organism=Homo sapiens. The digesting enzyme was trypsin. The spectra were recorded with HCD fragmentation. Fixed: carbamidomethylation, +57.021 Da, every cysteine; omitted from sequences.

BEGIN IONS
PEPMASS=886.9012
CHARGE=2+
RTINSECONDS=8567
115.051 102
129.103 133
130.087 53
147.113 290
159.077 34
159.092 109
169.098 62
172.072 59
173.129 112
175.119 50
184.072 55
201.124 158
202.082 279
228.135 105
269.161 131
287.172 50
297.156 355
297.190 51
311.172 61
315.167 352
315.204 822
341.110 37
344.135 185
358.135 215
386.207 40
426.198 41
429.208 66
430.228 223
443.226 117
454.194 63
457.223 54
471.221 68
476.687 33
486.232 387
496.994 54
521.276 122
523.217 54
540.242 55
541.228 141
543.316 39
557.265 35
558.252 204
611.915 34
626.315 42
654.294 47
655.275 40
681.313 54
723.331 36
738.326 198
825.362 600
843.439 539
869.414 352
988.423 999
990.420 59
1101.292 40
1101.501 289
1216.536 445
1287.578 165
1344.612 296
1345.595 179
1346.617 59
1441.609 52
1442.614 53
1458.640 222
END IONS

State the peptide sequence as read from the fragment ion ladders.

A neutral mass of 1771.788 Da follows from the precursor at m/z 886.9012 with charge 2+.

y series, read from the C-terminus, starting from water plus a proton (19.018):
y1 147.113: +128.095 = K
y? 521.276: +374.163 = an open gap
y? 681.313: +160.037 = C(+57.02)
y? 738.326: +57.013 = G
y? 825.362: +87.036 = S
y? 988.423: +163.061 = Y
y? 1101.501: +113.078 = L/I
y? 1216.536: +115.035 = D
y? 1287.578: +71.042 = A
y? 1458.640: +171.062 = possibly G + N
Gap between the last y ion and the whole peptide (MH+): 314.16 = possibly K + W, or Q + W

Stepping through the b ions from the N-terminus, beginning from a proton (1.007):
b? 115.051: +114.044 = perhaps N, or G + G
b? 202.082: +87.031 = S
b? 315.167: +113.085 = L/I
b? 429.208: +114.041 = N
b? 486.232: +57.024 = G
b? 557.265: +71.033 = A

Sequence with mass gaps: [114.044]SLNGADLYSGC[374.163]K. Any L could be I.

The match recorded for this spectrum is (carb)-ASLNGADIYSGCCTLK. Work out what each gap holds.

The gap of 114.044 is (carb)-A, calculated 114.043.
The gap of 374.163 is C(cam)TL, calculated 374.162.
Its calculated mass is 1771.787 Da, and the precursor gives 1771.788.

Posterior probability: 99%
What each peak is: y1 at 147.11, y4 at 521.28, y5 at 681.31, y6 at 738.33, y7 at 825.36, y8 at 988.42, y9 at 1101.50, y10 at 1216.54, y11 at 1287.58, y13 at 1458.64, b1 at 115.05, b2 at 202.08, b3 at 315.17, b4 at 429.21, b5 at 486.23, b6 at 557.27, y1-H2O at 129.10, y1-NH3 at 130.09, y13-NH3 at 1441.61, b2-H2O at 184.07, b3-H2O at 297.16, b6-NH3 at 540.24, b7-NH3 at 655.28, a3 at 287.17, NG internal at 172.07, SL-CO internal at 173.13, SL internal at 201.12, LN internal at 228.14, NGAD internal at 358.14, y13-NH3 isotope at 1442.61